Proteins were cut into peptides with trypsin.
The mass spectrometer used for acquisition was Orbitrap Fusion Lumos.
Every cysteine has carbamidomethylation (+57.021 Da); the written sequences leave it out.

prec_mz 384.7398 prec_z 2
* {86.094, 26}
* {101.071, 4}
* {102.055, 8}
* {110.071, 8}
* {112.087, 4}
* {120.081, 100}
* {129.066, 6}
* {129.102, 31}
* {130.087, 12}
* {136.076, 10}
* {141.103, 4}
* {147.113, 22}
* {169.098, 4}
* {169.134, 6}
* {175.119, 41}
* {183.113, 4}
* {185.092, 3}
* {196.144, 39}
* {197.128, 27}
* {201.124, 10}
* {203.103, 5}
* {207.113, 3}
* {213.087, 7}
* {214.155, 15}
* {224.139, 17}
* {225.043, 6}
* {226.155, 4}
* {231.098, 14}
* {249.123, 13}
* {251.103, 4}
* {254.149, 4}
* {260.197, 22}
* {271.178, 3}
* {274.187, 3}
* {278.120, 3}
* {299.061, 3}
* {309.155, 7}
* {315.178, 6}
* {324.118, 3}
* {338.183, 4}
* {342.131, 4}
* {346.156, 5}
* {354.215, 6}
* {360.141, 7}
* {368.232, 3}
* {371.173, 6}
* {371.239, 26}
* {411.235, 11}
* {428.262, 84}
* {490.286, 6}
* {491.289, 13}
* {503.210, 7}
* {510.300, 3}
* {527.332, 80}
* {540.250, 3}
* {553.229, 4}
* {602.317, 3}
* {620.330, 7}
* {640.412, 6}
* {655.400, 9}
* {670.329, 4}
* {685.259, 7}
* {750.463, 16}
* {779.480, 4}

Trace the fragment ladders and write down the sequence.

Charge 2+ and m/z 384.7398 put the neutral mass of the precursor at 767.465 Da.

y ions: C-terminus first, starting mass water plus a proton (19.018):
y1 175.119: +156.101 = R
y2 274.187: +99.068 = V
y3 371.239: +97.052 = P
y4 428.262: +57.023 = G
y5 527.332: +99.070 = V
y6 640.412: +113.080 = L/I
From the last y ion up to MH+: 128.06 = Q

QLVGPVR is the matched peptide, and its calculated mass is 767.465 Da. Note that the steps do not separate L from I.

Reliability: firm, 99%
Explained peaks:
ion	m/z
imm. L/I	86.094
a1	101.071
imm. R-NH3	112.087
y1	175.119
a2	214.155
b2-H2O	224.139
int. VGP	254.149
y2	274.187
y3-NH3	354.215
y3	371.239
y4-NH3	411.235
y4	428.262
y5-NH3	510.300
y5	527.332
y6	640.412